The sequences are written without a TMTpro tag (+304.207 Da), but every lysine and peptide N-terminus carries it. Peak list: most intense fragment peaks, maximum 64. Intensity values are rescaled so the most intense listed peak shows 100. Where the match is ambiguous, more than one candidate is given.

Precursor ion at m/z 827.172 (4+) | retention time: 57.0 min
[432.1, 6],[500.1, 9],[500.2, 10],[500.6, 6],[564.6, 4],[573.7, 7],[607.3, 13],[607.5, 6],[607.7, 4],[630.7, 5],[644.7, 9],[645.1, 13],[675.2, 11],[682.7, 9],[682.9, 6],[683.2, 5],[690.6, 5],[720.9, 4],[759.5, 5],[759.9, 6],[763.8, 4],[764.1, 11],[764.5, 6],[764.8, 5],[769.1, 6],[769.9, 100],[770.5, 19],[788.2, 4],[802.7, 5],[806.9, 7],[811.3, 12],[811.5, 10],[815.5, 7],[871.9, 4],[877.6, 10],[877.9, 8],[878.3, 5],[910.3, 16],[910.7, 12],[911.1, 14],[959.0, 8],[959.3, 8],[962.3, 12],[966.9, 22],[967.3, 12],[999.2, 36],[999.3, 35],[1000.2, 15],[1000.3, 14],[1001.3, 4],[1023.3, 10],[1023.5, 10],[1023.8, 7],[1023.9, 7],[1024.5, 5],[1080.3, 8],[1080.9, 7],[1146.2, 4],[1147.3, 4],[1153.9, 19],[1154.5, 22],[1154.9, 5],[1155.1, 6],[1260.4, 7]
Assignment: NKDQQSAFYEILNM[Oxidation]PNLNEEQR
Posterior probability: 0.99
Chemical formula: C130[13C]14H227N35[15N]4O47S
Theoretical neutral mass: 3304.6643 Da
Share of listed intensity explained: 23%
Cleavages seen: 7 of 21
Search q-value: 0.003
Protein match: Immunoglobulin G-binding protein A (spa, P38507)
Protein positions: 101-122
Species: Staphylococcus aureus
Precursor neutral mass: 3304.659 Da
Specificity: one end was not made by the enzyme
Order not fixed by the main ion series: N1-E10, N13-M14, P15-N16, N18-E19, E20-R22
Matched peaks:
y8: 999.3
b11^2: 966.9
b14^2: 1154.5
b10^2: 910.3
y8 isotope: 1000.2
y5: 675.2
b12^2: 1023.5
y8^2: 500.2
y10: 1260.4
y3: 432.1
y6: 788.2

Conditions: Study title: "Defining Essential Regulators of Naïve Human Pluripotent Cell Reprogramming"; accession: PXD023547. Source species: Homo sapiens. Sample details: material: pluripotent stem cell chromatin; extract: anti-PCGF3+5 chromatin immunoprecipitation (RIME). For digestion, trypsin was used. Instrument: Orbitrap Fusion Lumos; fragmentation: CID. Fragment tolerance: 0.5 m/z.